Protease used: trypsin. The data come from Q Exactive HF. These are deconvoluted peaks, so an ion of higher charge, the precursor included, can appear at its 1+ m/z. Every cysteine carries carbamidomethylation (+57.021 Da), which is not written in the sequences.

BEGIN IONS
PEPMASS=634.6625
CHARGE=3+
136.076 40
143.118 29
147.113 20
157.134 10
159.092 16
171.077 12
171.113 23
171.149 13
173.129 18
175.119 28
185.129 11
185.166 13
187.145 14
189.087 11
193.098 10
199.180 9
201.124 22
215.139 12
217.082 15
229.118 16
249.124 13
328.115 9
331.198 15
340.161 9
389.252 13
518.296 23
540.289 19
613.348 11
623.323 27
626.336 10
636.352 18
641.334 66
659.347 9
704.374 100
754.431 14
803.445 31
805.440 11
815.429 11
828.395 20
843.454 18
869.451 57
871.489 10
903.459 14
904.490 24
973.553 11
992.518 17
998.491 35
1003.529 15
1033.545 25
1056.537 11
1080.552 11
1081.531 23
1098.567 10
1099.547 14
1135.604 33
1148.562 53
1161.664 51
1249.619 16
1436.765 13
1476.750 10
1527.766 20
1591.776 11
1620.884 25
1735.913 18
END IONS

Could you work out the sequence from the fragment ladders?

The precursor's neutral mass is 1900.966 Da, given m/z 634.6625 and charge 3+.

The y-ion series, read from the C-terminus, with a start of 19.018 (water plus a proton):
y1 175.119: +156.101 = R
y3 389.252: +214.133 = a gap (could be L/I + T, in either order)
y4 518.296: +129.044 = E
y5 704.374: +186.078 = W
y6 803.445: +99.071 = V
y7 904.490: +101.045 = T
y8 1033.545: +129.055 = E
y9 1148.562: +115.017 = D
y 1476.750: +328.188 = a stretch of undetermined residues
Mass difference, last y ion to MH+: 425.22 = a stretch of undetermined residues

Stepping through the b ions from the N-terminus, beginning from a proton (1.007):
b 540.289: +539.282 = a stretch of undetermined residues
b 641.334: +101.045 = T
b 754.431: +113.097 = L/I
b 869.451: +115.020 = D
b 998.491: +129.040 = E
b 1099.547: +101.056 = T

b 540.289 plus y 1476.750 differs from the neutral mass plus two protons by 114.06 = N

What the steps support is <gap 425.22>NTLDETVWE<gap 214.133>R; they leave the rest open. L stands for leucine or isoleucine, which have the same mass.

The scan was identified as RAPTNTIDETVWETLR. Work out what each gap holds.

The gap of 425.22 is RAPT, calculated 425.239.
The gap of 214.133 is TL, calculated 214.132.
Calculated mass 1900.964 Da; observed 1900.966 Da.

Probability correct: 0.99
Marked peaks:
| m/z | ion |
|---|---|
| 159.092 | imm(W) |
| 173.129 | int TV-CO |
| 175.119 | y1 |
| 187.145 | int TI-CO |
| 201.124 | int TV |
| 215.139 | int TI |
| 229.118 | int ID |
| 389.252 | y3 |
| 518.296 | y4 |
| 540.289 | b5 |
| 613.348 | a6 |
| 623.323 | b6-H2O |
| 641.334 | b6 |
| 704.374 | y5 |
| 754.431 | b7 |
| 803.445 | y6 |
| 869.451 | b8 |
| 904.490 | y7 |
| 998.491 | b9 |
| 1033.545 | y8 |
| 1081.531 | b10-H2O |
| 1099.547 | b10 |
| 1148.562 | y9 |
| 1476.750 | y12 |